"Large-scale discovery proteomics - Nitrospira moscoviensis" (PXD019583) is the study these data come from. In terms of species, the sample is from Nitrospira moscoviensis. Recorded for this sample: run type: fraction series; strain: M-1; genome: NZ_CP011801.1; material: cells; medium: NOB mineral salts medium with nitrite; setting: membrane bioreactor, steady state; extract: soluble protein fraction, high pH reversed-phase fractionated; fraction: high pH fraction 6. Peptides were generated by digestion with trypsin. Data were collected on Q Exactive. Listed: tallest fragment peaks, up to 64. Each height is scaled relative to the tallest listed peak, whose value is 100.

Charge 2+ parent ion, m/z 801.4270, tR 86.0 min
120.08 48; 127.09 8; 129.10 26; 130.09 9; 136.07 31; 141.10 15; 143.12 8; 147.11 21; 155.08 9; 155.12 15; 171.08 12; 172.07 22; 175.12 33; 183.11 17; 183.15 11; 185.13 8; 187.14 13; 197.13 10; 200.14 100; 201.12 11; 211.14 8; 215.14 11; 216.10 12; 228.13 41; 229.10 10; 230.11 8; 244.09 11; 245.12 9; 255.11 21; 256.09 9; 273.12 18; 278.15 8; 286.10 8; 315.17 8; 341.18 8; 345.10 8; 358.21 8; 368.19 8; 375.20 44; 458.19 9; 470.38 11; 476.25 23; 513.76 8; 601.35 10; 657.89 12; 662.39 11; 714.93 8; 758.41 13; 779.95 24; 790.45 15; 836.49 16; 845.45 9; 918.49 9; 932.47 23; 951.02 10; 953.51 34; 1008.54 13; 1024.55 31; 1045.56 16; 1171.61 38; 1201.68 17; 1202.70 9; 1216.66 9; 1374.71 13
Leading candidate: NISAGQLTDLLTPMK (near certain)
PTMs: none | Elemental formula: C69H120N18O23S | Calculated monoisotopic mass: 1600.8494 Da | Explained intensity: 31% | Bonds covered: 8 of 14 | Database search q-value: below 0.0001 | Protein: Lipoprotein-releasing system, transmembrane protein LolC (lolC, A0A0K2GDK8) | Position in protein: 133-147 | Precursor neutral mass: 1600.839 Da | Residues whose order the peaks leave open: N1-I2, G5-L7, T8-L11
Annotation:
120.08 48 = ?; 127.09 8 = ?; 129.10 26 = y1-H2O+; 130.09 9 = y1-NH3+; 136.07 31 = ?; 141.10 15 = ?; 143.12 8 = ?; 147.11 21 = y1+; 155.08 9 = ?; 155.12 15 = ?; 171.08 12 = ?; 172.07 22 = ?; 175.12 33 = ?; 183.11 17 = ?; 183.15 11 = ?; 185.13 8 = ?; 187.14 13 = ?; 197.13 10 = ?; 200.14 100 = a2+; 201.12 11 = ?; 211.14 8 = ?; 215.14 11 = ?; 216.10 12 = SAG internal; 228.13 41 = b2+; 229.10 10 = ?; 230.11 8 = ?; 244.09 11 = ?; 245.12 9 = ?; 255.11 21 = ?; 256.09 9 = ?; 273.12 18 = ?; 278.15 8 = y2+; 286.10 8 = ?; 315.17 8 = b3+; 341.18 8 = ?; 345.10 8 = ?; 358.21 8 = ?; 368.19 8 = b4-H2O+; 375.20 44 = y3+; 458.19 9 = ?; 470.38 11 = ?; 476.25 23 = y4+; 513.76 8 = ?; 601.35 10 = ?; 657.89 12 = ?; 662.39 11 = ?; 714.93 8 = ?; 758.41 13 = ?; 779.95 24 = ?; 790.45 15 = ?; 836.49 16 = ?; 845.45 9 = ?; 918.49 9 = y8+; 932.47 23 = ?; 951.02 10 = ?; 953.51 34 = ?; 1008.54 13 = ?; 1024.55 31 = ?; 1045.56 16 = ?; 1171.61 38 = ?; 1201.68 17 = ?; 1202.70 9 = ?; 1216.66 9 = y11+; 1374.71 13 = y13+